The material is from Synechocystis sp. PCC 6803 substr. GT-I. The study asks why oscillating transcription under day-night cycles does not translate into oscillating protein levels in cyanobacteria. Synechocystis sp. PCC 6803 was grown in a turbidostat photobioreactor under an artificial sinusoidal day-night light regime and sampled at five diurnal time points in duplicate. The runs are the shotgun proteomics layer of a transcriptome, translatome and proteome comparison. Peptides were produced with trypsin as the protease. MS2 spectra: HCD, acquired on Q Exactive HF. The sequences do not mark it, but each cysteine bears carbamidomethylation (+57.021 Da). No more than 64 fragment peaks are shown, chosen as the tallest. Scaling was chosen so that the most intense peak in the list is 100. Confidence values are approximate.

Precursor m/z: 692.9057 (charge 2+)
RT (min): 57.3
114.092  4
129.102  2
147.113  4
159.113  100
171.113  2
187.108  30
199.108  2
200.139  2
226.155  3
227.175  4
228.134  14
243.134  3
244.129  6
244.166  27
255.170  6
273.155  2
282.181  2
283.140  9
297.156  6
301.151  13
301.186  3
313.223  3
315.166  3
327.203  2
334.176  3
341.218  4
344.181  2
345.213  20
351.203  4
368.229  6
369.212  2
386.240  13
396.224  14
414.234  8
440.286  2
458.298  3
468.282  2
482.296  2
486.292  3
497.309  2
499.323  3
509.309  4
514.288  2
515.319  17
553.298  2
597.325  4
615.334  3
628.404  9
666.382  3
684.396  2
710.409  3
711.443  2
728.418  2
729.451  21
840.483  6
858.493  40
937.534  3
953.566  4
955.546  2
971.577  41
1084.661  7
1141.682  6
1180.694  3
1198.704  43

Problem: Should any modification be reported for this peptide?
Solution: The answer is no.

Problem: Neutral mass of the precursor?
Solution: Neutral mass = 2 × (m/z − 1.00728) = 1383.797 Da.

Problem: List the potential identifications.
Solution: {"SVGGLLETIGLTPK": "99%"}

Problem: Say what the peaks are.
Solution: {"y1-18": 129.102, "y1": 147.113, "a2": 159.113, "internal GL": 171.113, "b2": 187.108, "internal TP": 199.108, "y2-18": 226.155, "internal LL": 227.175, "internal GGL": 228.134, "internal LE": 243.134, "b3": 244.129, "y2": 244.166, "a4": 273.155, "b4-18": 283.140, "b4": 301.151, "y3-18": 327.203, "internal GGLL": 341.218, "internal LET": 344.181, "y3": 345.213, "internal GLTP": 369.212, "a5": 386.240, "b5-18": 396.224, "b5": 414.234, "y4-18": 440.286, "y4": 458.298, "y9(2+)": 486.292, "y5-18": 497.309, "b6-18": 509.309, "y5": 515.319, "y6": 628.404, "parent-17(2+)": 684.396, "y7-18": 711.443, "y7": 729.451, "y8-18": 840.483, "y8": 858.493, "y9-18": 953.566, "y9": 971.577, "y10": 1084.661, "y11": 1141.682, "y12-18": 1180.694, "y12": 1198.704}